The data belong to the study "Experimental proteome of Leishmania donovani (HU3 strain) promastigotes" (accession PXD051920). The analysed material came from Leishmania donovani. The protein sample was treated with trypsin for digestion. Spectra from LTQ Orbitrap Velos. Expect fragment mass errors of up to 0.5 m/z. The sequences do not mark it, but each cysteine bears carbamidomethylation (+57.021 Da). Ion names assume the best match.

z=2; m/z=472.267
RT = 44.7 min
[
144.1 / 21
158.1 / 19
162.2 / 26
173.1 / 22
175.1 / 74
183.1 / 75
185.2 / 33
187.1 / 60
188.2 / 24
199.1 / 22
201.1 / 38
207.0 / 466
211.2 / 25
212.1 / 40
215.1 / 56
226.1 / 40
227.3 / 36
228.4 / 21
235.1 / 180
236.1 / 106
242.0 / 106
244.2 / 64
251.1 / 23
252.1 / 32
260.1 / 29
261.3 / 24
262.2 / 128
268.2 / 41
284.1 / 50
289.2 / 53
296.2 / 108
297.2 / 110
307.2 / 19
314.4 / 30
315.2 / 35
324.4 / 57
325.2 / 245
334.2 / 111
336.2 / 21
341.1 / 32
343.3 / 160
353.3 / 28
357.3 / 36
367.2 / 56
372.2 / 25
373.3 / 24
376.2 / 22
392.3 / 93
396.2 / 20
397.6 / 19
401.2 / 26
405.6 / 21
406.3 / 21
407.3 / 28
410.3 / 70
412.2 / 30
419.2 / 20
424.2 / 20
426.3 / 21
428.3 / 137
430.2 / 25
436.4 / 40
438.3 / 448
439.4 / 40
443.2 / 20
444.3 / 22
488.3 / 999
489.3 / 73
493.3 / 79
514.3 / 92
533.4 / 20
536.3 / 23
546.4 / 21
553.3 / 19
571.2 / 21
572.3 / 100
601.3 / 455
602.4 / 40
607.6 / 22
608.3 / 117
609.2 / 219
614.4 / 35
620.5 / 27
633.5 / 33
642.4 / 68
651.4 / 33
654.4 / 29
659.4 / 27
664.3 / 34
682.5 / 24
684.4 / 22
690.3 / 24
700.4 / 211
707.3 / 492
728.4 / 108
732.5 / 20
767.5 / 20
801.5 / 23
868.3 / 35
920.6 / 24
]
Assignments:
| m/z | ion |
|---|---|
| 175.1 | y1 +R |
| 262.2 | y2 +S |
| 488.3 | y4 +PE |
| 601.3 | y5 +I |
| 700.4 | y6 +V |
| 801.5 | y7 +T |
| 343.3 | b4 |
| 553.3 | b6 +IP |
| 158.1 | y1-NH3 |
| 392.3 | y7-H2O++ |
| 226.1 | b3-H2O |
| 325.2 | b4-H2O |
| 438.3 | b5-H2O |
| 439.4 | b5-H2O 13C |
| 489.3 | y4 13C |
| 602.4 | y5 13C |
ID: AATVIPESR
Probability: 0.99
Alternative assignments: none in contention
Molecular formula: C40H70N12O14
Calculated mass: 942.5134 Da
Matched intensity: 40%
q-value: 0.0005
From protein: Insulinase (Peptidase M16) family protein (CGC20_0335, A0A3S7X938)
Location: 249-257
Observed mass: 942.519 Da